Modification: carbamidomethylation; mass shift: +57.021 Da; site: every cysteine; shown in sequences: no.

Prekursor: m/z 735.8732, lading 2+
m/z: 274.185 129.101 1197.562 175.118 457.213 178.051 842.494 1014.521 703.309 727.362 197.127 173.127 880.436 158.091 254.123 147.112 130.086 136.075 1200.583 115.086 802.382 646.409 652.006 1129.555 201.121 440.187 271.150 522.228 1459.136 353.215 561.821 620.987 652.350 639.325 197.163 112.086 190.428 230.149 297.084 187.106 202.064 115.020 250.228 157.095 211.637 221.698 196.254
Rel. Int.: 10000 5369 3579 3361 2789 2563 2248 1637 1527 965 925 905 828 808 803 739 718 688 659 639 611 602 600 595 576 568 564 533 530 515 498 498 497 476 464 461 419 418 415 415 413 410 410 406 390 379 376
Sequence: NRADVLVGPCDVR
Conf.: 0.99
Mods: only the fixed ones
Chemical formula: C60H103N21O20S
Monoisotopic mass: 1469.7409 Da
Error: -6.1 ppm
Explained intensity: 63%
Backbone bonds with an ion: 7 of 12
Protein match: Uncharacterized protein (SCO0730, Q9EWU1)
Order not fixed by the main ion series: N1-R2, V5-L6, G8-D11
Ions assigned: 274.185 y2, 129.101 internal-VG-CO, 1197.562 b11, 175.118 y1, 457.213 b4, 1014.521 y9, 703.309 y6, 727.362 precursor-NH3++, 158.091 y1-NH3, 254.123 b2-NH3, 1200.583 y11, 802.382 y7, 1129.555 y10, 440.187 b4-NH3, 271.150 b2, 112.086 immonium R-NH3, 157.095 internal-VG

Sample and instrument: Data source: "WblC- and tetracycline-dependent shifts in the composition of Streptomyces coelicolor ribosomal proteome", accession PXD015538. The sample derives from Streptomyces coelicolor A3(2). The sample: strain: A3(2); material: 70S ribosome fraction; genotype: wblC deletion mutant; treatment: tetracycline; dose: 0.25 µg/ml; time: 2 h. Enzymatic digestion was performed using trypsin. The peptide ions were fragmented by HCD; the mass spectrometer was Q Exactive.